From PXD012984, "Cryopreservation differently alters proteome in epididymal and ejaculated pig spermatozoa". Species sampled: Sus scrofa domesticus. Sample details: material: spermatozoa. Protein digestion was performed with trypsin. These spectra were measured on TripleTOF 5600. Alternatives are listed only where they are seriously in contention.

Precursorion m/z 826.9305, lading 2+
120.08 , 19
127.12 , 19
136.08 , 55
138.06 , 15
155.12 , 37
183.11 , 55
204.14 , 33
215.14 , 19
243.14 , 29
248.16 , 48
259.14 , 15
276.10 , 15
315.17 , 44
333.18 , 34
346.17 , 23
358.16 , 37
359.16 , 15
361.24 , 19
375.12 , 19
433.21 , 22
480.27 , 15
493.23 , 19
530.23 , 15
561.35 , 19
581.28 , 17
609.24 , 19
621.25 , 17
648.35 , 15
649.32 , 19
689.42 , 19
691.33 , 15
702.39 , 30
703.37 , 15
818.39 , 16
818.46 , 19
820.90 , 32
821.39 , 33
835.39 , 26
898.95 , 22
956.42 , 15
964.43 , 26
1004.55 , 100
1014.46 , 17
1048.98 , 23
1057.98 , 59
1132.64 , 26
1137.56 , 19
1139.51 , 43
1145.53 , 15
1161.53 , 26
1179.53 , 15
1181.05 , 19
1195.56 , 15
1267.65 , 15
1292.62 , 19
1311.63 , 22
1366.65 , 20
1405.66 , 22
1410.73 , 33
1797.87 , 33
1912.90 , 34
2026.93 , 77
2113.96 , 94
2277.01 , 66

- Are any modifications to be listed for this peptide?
  None.

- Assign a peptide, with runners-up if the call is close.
  #1 IEDYKWEQSLITK (very high, 99%)

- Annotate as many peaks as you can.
  136.08 immonium Y, 215.14 a2, 243.14 b2, 248.16 y2, 358.16 b3, 361.24 y3, 648.35 y10^2, 649.32 b5, 689.42 y6, 703.37 b11^2, 818.46 y7, 835.39 b6, 964.43 b7, 1004.55 y8, 1132.64 y9, 1161.53 b9-H2O, 1179.53 b9, 1292.62 b10, 1410.73 y11